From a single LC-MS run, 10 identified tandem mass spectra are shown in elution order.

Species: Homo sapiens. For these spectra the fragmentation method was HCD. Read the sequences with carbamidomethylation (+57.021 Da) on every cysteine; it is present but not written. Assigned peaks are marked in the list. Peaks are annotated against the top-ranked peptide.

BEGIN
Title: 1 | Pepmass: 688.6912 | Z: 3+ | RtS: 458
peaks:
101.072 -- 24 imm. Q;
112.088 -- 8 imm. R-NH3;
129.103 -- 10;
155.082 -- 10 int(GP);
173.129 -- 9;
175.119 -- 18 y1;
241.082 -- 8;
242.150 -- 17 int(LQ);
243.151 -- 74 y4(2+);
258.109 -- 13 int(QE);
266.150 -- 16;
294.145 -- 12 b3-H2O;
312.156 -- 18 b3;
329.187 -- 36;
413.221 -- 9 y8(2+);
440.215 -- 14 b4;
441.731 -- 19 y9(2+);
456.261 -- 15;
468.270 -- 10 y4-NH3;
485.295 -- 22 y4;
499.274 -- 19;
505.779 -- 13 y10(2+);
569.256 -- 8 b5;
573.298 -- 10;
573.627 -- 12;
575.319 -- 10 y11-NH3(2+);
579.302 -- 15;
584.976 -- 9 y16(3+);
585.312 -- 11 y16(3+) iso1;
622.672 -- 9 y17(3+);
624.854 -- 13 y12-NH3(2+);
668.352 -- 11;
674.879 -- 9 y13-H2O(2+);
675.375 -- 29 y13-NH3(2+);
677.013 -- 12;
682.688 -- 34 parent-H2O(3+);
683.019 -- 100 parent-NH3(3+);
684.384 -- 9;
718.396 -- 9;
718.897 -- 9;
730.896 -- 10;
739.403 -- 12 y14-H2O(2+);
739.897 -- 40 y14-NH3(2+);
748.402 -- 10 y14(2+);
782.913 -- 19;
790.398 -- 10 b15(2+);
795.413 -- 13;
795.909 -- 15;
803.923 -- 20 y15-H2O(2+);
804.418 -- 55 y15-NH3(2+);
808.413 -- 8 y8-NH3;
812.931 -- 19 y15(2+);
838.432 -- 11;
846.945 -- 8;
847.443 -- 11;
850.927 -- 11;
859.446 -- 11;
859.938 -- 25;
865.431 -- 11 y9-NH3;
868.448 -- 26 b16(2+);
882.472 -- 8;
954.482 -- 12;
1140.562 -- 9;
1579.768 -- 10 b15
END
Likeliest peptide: [Gln->pyro-Glu]-QSLQEETVRKGPAGDRGPR [0.99]

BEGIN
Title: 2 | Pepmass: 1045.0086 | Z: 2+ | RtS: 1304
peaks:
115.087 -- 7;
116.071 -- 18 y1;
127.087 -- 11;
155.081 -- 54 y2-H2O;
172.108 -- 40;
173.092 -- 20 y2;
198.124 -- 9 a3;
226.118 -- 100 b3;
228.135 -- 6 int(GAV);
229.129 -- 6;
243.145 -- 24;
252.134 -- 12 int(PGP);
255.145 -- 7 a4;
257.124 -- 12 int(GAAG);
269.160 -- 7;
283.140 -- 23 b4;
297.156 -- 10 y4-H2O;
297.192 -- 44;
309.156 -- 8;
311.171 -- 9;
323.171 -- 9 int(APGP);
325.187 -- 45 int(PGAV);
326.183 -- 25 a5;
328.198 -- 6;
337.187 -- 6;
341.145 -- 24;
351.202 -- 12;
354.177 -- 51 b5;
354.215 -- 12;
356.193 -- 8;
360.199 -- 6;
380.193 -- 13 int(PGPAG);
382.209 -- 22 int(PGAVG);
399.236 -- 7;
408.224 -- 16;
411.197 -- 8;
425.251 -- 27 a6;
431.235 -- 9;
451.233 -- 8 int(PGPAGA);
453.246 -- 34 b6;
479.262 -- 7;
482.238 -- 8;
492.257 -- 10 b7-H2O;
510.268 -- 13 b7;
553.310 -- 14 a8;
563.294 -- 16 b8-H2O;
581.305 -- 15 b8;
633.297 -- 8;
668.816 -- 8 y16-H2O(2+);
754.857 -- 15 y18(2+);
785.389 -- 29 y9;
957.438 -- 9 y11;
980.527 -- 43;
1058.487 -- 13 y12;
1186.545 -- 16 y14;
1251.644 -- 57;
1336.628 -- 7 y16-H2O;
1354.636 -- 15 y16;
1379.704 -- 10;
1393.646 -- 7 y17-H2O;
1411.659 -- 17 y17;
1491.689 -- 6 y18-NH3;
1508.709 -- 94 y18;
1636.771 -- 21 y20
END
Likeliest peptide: GAPGAVGAPGPAGATGDRGEAGAAGP [0.99]

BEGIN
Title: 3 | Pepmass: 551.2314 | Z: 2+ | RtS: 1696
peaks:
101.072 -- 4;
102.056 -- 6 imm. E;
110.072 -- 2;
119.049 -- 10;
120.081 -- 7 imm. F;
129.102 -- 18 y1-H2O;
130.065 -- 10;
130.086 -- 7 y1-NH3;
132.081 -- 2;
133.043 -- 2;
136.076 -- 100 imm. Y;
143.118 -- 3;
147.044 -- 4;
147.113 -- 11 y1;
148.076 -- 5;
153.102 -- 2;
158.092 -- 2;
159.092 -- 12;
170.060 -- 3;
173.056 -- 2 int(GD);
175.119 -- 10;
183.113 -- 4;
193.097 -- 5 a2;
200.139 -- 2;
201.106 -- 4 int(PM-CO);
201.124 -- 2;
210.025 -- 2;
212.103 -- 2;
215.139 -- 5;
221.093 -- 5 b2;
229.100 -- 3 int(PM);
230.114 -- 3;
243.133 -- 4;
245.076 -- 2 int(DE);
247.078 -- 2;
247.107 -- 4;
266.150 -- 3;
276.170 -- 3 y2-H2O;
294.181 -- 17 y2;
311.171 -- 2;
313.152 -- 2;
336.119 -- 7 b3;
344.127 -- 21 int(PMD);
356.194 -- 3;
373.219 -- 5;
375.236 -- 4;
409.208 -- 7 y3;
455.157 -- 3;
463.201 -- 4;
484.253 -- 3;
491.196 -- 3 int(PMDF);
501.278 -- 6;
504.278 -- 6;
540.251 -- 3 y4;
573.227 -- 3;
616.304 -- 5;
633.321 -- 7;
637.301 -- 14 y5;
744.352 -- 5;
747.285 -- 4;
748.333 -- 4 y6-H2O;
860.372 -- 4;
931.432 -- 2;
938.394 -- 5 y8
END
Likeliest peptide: YGDEPMDFK [0.99]

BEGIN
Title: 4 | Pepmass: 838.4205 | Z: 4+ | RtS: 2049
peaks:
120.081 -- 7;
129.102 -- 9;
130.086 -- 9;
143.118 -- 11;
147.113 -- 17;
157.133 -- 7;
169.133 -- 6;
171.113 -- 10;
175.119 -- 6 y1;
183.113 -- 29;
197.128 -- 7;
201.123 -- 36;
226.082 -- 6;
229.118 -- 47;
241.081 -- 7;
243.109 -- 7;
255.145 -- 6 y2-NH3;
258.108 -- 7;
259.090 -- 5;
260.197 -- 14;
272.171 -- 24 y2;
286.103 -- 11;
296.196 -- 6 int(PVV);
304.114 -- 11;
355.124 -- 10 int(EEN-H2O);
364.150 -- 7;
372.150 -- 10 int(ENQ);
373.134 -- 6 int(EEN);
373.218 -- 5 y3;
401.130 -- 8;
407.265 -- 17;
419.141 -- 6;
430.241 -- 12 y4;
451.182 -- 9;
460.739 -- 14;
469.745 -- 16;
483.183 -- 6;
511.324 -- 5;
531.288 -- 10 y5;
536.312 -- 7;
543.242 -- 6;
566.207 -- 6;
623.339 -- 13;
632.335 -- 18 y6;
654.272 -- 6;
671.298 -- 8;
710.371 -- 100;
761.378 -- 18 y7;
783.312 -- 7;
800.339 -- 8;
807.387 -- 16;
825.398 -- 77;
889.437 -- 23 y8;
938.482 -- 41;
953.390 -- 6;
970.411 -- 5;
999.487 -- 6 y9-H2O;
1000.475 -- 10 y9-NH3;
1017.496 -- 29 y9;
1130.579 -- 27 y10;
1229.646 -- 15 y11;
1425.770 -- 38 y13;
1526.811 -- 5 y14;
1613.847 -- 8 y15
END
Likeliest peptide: [Acetyl]-QYNITIYAVEENQESTPVVIQQETTGTPR [0.90]

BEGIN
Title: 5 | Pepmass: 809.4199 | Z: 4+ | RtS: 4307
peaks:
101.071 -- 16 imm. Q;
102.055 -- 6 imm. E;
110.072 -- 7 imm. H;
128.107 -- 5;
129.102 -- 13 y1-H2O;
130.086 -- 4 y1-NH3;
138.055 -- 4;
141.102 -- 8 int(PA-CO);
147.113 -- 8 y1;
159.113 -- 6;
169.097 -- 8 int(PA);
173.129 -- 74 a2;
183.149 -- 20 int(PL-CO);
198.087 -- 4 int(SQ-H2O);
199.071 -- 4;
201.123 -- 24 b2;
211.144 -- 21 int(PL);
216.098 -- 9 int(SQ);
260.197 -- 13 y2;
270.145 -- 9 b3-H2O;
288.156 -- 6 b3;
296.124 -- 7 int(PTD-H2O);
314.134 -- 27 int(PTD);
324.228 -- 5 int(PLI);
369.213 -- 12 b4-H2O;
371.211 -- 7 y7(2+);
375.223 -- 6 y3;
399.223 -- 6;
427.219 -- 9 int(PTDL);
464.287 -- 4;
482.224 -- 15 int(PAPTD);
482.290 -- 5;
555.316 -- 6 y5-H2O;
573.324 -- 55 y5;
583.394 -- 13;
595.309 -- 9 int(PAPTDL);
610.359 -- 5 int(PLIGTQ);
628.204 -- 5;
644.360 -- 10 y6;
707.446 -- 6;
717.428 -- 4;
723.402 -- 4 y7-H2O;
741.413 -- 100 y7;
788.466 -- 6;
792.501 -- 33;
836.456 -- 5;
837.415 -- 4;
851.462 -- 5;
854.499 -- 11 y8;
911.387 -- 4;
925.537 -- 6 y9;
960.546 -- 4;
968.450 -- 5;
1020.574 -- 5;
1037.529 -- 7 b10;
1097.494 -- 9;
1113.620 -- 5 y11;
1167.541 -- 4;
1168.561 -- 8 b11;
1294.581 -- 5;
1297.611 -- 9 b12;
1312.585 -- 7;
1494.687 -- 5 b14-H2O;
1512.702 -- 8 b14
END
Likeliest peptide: TVSVVALHDDMESQPLIGTQSTAIPAPTDLK [0.99]

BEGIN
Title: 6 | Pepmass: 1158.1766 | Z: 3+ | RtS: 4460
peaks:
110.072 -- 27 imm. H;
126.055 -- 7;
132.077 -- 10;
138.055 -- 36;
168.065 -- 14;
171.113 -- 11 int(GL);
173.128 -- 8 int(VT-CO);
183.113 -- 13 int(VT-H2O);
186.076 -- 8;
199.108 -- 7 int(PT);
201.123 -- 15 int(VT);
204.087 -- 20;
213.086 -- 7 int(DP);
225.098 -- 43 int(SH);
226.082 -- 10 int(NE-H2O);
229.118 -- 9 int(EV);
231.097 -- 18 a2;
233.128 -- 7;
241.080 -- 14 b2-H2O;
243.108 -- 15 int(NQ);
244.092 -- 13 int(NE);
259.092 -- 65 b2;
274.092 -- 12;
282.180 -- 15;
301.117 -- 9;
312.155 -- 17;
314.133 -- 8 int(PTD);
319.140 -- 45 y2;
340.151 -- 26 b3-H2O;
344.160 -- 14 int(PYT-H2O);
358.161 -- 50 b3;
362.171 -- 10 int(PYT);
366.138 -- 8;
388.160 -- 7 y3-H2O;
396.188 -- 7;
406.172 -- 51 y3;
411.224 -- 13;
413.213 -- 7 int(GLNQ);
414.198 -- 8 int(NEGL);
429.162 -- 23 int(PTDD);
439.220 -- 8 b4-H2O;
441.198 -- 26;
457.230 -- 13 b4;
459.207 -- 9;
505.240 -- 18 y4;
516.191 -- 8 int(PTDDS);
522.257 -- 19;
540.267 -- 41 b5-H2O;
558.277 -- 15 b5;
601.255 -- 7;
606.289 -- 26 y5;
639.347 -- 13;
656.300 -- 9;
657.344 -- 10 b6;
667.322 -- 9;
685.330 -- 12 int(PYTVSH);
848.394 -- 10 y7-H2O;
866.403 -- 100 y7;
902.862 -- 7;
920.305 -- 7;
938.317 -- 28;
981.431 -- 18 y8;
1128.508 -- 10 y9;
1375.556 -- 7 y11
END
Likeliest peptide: EEVVTVGNSVNEGLNQPTDDSCFDPYTVSHY [0.90]

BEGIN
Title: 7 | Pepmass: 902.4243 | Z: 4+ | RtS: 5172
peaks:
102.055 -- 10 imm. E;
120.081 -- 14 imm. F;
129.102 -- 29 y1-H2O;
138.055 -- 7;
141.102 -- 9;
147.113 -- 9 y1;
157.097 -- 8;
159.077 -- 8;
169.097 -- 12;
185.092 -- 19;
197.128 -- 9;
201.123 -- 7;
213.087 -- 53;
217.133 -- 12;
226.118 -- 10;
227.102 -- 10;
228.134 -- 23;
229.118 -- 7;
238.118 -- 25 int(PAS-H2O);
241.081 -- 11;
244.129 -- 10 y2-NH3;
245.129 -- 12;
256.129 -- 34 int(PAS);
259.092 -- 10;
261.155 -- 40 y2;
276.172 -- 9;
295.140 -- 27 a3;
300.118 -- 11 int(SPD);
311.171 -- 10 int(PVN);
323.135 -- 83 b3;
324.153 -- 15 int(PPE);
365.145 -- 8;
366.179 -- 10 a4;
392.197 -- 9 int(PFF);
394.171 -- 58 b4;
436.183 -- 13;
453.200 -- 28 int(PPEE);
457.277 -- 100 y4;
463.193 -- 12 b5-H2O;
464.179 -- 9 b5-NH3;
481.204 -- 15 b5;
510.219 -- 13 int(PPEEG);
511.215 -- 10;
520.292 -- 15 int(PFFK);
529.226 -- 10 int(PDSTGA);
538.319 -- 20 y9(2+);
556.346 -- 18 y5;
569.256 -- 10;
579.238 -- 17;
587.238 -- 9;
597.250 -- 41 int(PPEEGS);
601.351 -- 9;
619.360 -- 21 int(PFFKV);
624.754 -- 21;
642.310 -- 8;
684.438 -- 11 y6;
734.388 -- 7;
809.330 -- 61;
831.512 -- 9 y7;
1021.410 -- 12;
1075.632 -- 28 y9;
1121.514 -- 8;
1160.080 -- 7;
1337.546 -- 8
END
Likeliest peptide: [Gln->pyro-Glu]-QNPASPPEEGSPDPDSTGALVEEEDPFFKVPVNK [0.90]

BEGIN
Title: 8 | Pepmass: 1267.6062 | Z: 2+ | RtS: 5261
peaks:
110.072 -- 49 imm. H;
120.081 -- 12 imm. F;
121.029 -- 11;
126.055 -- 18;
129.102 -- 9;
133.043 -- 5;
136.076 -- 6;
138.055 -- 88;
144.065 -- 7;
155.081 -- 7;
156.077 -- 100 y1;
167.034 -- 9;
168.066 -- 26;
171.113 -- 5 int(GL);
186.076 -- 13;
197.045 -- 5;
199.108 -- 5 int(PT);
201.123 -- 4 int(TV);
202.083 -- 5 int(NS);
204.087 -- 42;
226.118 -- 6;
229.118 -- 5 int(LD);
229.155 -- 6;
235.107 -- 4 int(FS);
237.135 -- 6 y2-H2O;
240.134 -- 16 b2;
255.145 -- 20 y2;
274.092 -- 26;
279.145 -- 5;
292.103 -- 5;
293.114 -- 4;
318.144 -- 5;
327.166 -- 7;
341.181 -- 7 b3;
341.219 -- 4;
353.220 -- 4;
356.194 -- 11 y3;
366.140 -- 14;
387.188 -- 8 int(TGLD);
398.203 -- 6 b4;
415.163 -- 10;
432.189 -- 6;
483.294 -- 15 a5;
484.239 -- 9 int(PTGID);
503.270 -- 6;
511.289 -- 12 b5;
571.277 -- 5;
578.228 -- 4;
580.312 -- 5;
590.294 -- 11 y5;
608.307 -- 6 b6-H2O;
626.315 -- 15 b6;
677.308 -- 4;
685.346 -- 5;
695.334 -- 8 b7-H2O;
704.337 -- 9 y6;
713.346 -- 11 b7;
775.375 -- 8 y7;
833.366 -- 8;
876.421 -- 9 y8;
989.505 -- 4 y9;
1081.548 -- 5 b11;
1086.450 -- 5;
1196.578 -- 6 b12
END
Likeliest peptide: [Gln->pyro-Glu]-QKTGLDSPTGIDFSDITANSFTVH [0.99]

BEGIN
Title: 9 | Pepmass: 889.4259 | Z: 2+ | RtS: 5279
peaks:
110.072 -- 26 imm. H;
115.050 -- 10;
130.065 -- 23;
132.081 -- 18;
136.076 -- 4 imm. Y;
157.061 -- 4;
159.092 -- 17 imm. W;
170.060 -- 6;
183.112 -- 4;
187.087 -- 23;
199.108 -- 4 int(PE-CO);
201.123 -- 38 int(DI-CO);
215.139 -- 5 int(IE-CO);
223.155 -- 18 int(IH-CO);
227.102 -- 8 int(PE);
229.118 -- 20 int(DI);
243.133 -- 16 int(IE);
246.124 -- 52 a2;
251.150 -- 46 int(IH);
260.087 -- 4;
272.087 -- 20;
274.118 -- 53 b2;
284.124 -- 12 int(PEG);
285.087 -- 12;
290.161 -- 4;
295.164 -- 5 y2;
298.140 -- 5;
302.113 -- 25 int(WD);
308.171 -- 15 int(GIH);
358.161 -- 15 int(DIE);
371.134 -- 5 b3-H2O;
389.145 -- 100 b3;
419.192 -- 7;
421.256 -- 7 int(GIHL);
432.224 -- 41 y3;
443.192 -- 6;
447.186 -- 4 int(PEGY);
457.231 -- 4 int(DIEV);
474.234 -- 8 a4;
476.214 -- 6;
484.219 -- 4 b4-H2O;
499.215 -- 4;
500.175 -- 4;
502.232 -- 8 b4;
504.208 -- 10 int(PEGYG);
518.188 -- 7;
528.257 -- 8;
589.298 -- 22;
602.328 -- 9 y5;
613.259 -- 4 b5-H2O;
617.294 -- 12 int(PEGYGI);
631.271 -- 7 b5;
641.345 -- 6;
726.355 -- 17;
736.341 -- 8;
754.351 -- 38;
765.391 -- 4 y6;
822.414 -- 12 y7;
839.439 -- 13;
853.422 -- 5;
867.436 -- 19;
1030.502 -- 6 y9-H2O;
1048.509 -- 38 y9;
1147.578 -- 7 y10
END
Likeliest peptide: SWDIEVPEGYGIHLY [0.99]

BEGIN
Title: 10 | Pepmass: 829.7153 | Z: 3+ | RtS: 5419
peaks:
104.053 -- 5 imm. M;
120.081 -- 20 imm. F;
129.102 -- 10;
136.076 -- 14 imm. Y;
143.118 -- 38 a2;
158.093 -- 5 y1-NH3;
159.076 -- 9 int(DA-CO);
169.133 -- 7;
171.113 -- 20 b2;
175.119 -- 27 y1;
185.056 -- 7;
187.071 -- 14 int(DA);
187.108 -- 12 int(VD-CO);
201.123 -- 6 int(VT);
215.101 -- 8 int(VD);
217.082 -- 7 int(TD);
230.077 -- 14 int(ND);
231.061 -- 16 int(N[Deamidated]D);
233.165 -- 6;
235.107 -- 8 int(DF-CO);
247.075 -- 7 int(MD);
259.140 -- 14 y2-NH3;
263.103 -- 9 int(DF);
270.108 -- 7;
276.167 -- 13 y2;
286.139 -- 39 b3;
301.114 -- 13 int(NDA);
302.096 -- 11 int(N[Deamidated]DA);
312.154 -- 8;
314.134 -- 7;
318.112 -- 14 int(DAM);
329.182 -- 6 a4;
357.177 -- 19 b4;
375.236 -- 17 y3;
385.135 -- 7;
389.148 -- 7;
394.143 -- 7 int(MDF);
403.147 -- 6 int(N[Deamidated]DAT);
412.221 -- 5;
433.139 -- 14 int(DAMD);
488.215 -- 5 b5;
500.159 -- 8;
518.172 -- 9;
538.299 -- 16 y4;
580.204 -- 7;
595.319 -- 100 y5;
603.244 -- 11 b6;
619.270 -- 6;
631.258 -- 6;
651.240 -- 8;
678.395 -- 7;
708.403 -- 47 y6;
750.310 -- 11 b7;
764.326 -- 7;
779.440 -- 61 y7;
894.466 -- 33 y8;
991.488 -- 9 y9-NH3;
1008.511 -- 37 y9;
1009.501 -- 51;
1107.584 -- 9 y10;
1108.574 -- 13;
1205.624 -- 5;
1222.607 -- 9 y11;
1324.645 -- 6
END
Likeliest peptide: AVDAMDFIN[Deamidated]DATDVNDALGYVTR [0.90] / AVDAMDFINDATDVN[Deamidated]DALGYVTR [0.05]